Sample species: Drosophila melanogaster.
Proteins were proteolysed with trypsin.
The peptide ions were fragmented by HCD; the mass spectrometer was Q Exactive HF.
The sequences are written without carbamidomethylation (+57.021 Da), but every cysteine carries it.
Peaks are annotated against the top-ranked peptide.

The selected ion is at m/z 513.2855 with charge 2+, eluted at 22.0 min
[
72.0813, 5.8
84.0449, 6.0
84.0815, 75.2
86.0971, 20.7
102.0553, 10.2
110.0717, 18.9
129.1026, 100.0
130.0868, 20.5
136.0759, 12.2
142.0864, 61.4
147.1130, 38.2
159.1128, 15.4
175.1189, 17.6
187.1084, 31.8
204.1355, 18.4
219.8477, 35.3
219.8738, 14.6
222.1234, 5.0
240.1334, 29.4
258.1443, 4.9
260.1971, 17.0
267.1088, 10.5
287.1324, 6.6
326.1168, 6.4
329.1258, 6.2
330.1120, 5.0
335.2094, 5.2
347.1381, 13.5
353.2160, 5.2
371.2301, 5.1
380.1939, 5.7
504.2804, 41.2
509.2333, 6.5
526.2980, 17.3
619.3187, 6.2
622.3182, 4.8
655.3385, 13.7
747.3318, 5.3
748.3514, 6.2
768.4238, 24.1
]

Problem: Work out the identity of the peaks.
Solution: 84.0449 = immonium E-H2O, 84.0815 = immonium K-NH3, 86.0971 = immonium L/I, 102.0553 = a1, 110.0717 = immonium H, 129.1026 = y1-H2O, 130.0868 = y1-NH3, 147.1130 = y1, 240.1334 = b2-H2O, 258.1443 = b2, 260.1971 = y2, 353.2160 = b3-H2O, 371.2301 = b3, 380.1939 = internal LEH, 504.2804 = precursor-H2O++, 509.2333 = internal LEHE, 526.2980 = y4, 619.3187 = b5-H2O, 655.3385 = y5, 768.4238 = y6

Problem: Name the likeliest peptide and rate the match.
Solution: EKLEHELK (99%)

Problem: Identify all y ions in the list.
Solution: y1, y2, y4, y5 and y6.

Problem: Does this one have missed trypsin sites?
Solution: Total missed: 1 (after K2).

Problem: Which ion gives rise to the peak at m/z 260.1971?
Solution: Peak at m/z 260.1971, assigned y2: the last 2 residues (LK), charge 1+.